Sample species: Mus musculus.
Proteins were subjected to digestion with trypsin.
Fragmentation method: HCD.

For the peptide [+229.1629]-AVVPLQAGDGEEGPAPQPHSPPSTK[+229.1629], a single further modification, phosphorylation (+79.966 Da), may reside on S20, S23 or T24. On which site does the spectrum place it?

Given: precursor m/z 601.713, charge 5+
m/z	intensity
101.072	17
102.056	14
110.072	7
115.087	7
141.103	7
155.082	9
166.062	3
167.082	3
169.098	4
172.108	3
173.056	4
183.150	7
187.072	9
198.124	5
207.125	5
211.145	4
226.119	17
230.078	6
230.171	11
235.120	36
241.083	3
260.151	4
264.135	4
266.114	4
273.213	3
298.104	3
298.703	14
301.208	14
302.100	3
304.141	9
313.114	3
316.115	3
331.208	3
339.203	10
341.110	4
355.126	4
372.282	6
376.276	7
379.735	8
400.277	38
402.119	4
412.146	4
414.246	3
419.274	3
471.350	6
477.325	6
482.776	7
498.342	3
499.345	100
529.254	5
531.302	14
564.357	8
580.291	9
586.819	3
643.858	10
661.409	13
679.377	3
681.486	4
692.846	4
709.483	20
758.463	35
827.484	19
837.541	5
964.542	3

The site is S20, that is, [+229.1629]-AVVPLQAGDGEEGPAPQPHS[+79.9663]PPSTK[+229.1629]. Modification at S20 explains y3 at 564.357, y4 at 661.409 and y5 at 758.463; modification at S23 does not. Supporting ion data: y3 at 564.357, y4 at 661.409 and y5 at 758.463. Fit: S20, not T24.

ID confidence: very high
Peaks accounted for: 101.072 is immonium Q | 102.056 is immonium E | 110.072 is immonium H | 141.103 is int. PA-28 | 155.082 is int. GP | 169.098 is int. PA | 173.056 is int. GD | 183.150 is int. PL-28 | 187.072 is int. GE | 198.124 is int. PQ-28 | 207.125 is int. PH-28 | 211.145 is int. PL | 226.119 is int. PQ | 230.078 is int. GDG | 230.171 is whole tag | 235.120 is int. PH | 273.213 is a1 | 298.104 is int. GEE-18 | 301.208 is b1 | 302.100 is int. DGE | 316.115 is int. GEE | 331.208 is y4(2+) | 339.203 is int. PLQ | 372.282 is a2 | 376.276 is y1 | 379.735 is y5(2+) | 400.277 is b2 | 402.119 is int. PHS[+79.9663] | 414.246 is y6-98(2+) | 471.350 is a3 | 477.325 is y2 | 482.776 is y7-98(2+) | 499.345 is b3 | 531.302 is y8-98(2+) | 564.357 is y3 | 580.291 is y8(2+) | 643.858 is y10-98(2+) | 661.409 is y4 | 679.377 is y11-98(2+) | 681.486 is a5 | 692.846 is y10(2+) | 709.483 is b5 | 758.463 is y5 | 827.484 is y6-98 | 837.541 is b6 | 964.542 is y7-98